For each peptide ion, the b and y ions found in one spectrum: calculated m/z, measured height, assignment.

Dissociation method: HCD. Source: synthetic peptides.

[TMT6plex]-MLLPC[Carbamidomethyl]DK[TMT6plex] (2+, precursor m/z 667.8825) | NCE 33
361.211	35	b1+
374.697	6	y4++
376.276	46	y1+
474.295	54	b2+
491.303	4	y2+
587.379	77	b3+
651.333	5	y3+
748.386	100	y4+
844.462	1	b5+
861.470	18	y5+
959.489	15	b6+
974.554	12	y6+

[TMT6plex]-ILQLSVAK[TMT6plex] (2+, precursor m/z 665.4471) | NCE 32
343.254	100	b1+
376.276	41	y1+
447.313	53	y2+
456.338	63	b2+
546.381	27	y3+
584.397	75	b3+
633.413	80	y4+
697.481	48	b4+
746.497	57	y5+
784.513	33	b5+
874.556	51	y6+
883.581	21	b6+
954.619	23	b7+
987.640	89	y7+

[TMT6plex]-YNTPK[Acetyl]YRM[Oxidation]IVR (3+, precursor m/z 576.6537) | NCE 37
175.119	100	y1+
274.187	10	y2+
387.271	12	y3+
393.234	24	b1+
438.245	4	b5++
507.276	45	b2+
534.307	3	y4+
597.827	23	b7++
608.324	50	b3+
668.364	4	y10++
671.345	6	b8++
705.377	5	b4+
727.887	5	b9++
777.421	4	b10++
875.482	14	b5+
1038.546	2	b6+

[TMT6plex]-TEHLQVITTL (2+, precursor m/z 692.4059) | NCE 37
233.150	4	y2+
419.735	100	b5++
460.260	6	b2+
469.269	25	b6++
525.811	1	b7++
597.319	17	b3+
710.403	13	b4+
838.462	6	b5+
937.530	3	b6+

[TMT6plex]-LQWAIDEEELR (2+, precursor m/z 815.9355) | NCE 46
175.119	100	y1+
288.203	69	y2+
343.254	81	b1+
417.246	18	y3+
471.313	91	b2+
546.288	15	y4+
657.392	37	b3+
675.331	32	y5+
728.429	36	b4+
790.358	5	y6+
841.513	4	b5+
903.442	3	y7+
956.540	16	b6+
974.479	4	y8+
1085.583	3	b7+
1160.558	3	y9+